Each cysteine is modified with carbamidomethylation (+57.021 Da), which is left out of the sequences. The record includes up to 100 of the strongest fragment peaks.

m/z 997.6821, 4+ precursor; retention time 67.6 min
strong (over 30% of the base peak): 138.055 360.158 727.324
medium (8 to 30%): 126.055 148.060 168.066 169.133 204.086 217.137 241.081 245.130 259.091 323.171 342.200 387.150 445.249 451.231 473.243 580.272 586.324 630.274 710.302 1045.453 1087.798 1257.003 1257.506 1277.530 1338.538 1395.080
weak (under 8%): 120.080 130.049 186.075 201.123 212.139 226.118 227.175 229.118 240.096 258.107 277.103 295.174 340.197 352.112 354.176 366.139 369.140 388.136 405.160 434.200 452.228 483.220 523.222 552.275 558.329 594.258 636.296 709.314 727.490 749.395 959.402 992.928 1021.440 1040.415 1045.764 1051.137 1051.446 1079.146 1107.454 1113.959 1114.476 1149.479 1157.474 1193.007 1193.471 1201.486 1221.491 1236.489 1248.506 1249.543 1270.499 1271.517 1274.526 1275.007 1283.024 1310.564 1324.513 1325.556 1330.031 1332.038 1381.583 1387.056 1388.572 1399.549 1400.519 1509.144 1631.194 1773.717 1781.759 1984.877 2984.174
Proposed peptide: LMDILYASEEHEGHTEEPEAEEQAHEQQPPQQEE (confidence 0.90)
Elemental formula: C167H247N45O67S; Backbone bonds with an ion: 13 of 33; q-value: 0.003; Protein's organism: Homo sapiens; Termini: one end was not made by the enzyme; Order taken from the database: L1-M2, A7-E17, P18-A24, E26-Q28, P30-Q31
Explained peaks: 130.049 is y1-H2O, 148.060 is y1, 217.137 is a2, 245.130 is b2, 259.091 is y2-H2O, 277.103 is y2, 323.171 is internal QPP, 342.200 is internal DIL, 354.176 is internal QQP, 360.158 is b3, 387.150 is y3-H2O, 388.136 is y3-NH3, 405.160 is y3, 445.249 is a4, 451.231 is internal QQPP, 473.243 is b4, 483.220 is internal EQQP, 523.222 is internal HEQQ, 558.329 is a5, 580.272 is internal PPQQE, 586.324 is b5, 630.274 is y5, 709.314 is y6-H2O, 710.302 is y6-NH3, 727.324 is y6, 749.395 is b6, 959.402 is b25+++, 992.928 is b17++, 1087.798 is b28+++, 1249.543 is y10, 1325.556 is b23-H2O++, 1631.194 is b28++, 1984.877 is b17

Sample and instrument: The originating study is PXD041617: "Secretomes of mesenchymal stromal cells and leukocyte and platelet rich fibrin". Species of origin: Homo sapiens. Peptides were produced with trypsin as the protease. Instrument: LTQ Orbitrap Elite (fragmentation by HCD).